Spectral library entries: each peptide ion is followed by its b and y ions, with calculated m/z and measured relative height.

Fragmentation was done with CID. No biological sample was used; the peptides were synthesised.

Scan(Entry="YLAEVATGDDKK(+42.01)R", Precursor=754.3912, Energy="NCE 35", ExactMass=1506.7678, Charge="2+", MZ=[1333.663, 1231.628, 1163.558, 1160.591, 1035.463, 1031.548, 932.480, 920.436, 861.442, 805.409, 760.395, 703.373, 672.859, 667.335, 647.340, 616.318, 588.346, 582.283, 580.799, 576.303, 516.278, 477.234, 473.319, 466.743, 431.225, 348.192, 345.224, 277.155], I=[5, 15, 2, 7, 9, 39, 100, 6, 65, 1, 19, 11, 6, 2, 13, 54, 28, 4, 15, 11, 7, 17, 27, 5, 4, 8, 10, 11], annotation=["b12", "y11", "b11", "y10", "b10", "y9", "y8", "b9", "y7", "b8", "y6", "y5", "y12^2", "b12^2", "b6", "y11^2", "y4", "b11^2", "y10^2", "b5", "y9^2", "b4", "y3", "y8^2", "y7^2", "b3", "y2", "b2"])

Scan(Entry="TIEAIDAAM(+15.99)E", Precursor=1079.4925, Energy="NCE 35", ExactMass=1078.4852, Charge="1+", MZ=[932.439, 865.361, 785.404, 736.318, 714.367, 665.281, 643.330, 552.197, 528.303, 437.170, 415.219, 366.133], I=[100, 47, 76, 37, 41, 19, 24, 42, 6, 4, 9, 4], annotation=["b9", "y8", "b8", "y7", "b7", "y6", "b6", "y5", "b5", "y4", "b4", "y3"])

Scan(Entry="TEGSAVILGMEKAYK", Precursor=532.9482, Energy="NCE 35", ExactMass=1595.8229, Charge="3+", MZ=[826.413, 748.395, 683.874, 655.363, 611.847, 576.328, 526.794, 231.098], I=[1, 7, 100, 3, 2, 2, 11, 6], annotation=["y7", "y14^2", "y13^2", "y12^2", "y11^2", "y10^2", "y9^2", "b2"])